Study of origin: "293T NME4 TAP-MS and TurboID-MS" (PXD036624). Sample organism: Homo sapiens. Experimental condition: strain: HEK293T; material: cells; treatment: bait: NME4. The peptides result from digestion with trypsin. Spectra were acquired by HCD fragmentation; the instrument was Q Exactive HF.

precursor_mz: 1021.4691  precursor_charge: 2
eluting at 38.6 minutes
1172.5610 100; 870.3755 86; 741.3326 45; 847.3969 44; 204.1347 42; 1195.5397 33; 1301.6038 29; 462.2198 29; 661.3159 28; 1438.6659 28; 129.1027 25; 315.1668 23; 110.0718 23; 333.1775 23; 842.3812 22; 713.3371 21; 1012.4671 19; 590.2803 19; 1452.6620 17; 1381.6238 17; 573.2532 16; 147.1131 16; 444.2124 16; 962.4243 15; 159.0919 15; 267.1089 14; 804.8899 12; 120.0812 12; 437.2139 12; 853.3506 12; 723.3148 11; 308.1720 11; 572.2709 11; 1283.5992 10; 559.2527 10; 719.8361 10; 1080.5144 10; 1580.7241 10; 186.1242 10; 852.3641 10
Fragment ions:
147.1131 y1 +K
204.1347 y2 +G
333.1775 y3 +E
462.2198 y4 +E
590.2803 y5 +Q
661.3159 y6 +A
847.3969 y7 +W
962.4243 y8 +D
1172.5610 y10 +PL
1301.6038 y11 +E
1438.6659 y12 +H
719.8361 y12²⁺
804.8899 y14²⁺ +GL
741.3326 b7
870.3755 b8 +E
1080.5144 b10 +PL
1195.5397 b11 +D
1381.6238 b12 +W
1452.6620 b13 +A
1580.7241 b14 +Q
129.1027 y1-H2O
186.1242 y2-H2O
315.1668 y3-H2O
444.2124 y4-H2O
572.2709 y5-H2O
573.2532 y5-NH3
1283.5992 y11-H2O
852.3641 b8-H2O
853.3506 b8-NH3
713.3371 a7
842.3812 a8
1012.4671 p-H2O²⁺
267.1089 internal-HE
308.1720 internal-GLH
437.2139 internal-GLHE
110.0718 immonium H
120.0812 immonium F
159.0919 immonium W
Plausible peptides:
1) FGNDGLHEPLDWAQEEGK 0.99
Elemental formula: C90H128N24O31 | Share of listed intensity explained: 98% | Bonds covered: 12 of 17 | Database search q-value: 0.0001 | Source protein: Pseudouridylate synthase 1 homolog (PUS1, Q9Y606) | Location: 347-364 | Protein's organism: Homo sapiens | Residues the ladder does not order: F1-D4, G5-L6, P9-L10